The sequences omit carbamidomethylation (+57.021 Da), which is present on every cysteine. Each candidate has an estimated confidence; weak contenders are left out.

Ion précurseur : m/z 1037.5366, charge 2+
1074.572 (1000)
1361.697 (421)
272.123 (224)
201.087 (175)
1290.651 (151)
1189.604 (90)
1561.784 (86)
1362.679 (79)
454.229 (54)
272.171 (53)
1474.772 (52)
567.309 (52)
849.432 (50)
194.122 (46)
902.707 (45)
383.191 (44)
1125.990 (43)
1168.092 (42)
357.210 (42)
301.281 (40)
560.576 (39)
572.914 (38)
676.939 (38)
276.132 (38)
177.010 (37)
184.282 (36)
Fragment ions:
mz,ion
1074.572,y9
1361.697,y12
272.123,b3
201.087,b2
1290.651,y11
1189.604,y10
1561.784,y14
272.171,y2
1474.772,y13
383.191,internal-DPGL
Proposed peptide: AEALQSIATDPGLYQMLPR
Certainty: almost certain
Modified residues: none
Formula: C91H148N24O29S
Bonds covered: 9 of 18
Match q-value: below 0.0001
Protein match: Transcription initiation factor TFIID subunit 6 (Taf6, Q62311)
Location: 240-258
Order not fixed by the main ion series: A1-E2, L4-Q5, P11-L17, P18-R19

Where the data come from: Biological source: Mus musculus. Experimental condition: strain: Pkd1 flox/flox; Pax8rtTA; TetOCre; material: primary kidney cell culture; extract: anti-Anks3 immunoprecipitate, 75 kDa gel band. The peptides come from proteins digested with trypsin. Source instrument: Q Exactive Plus.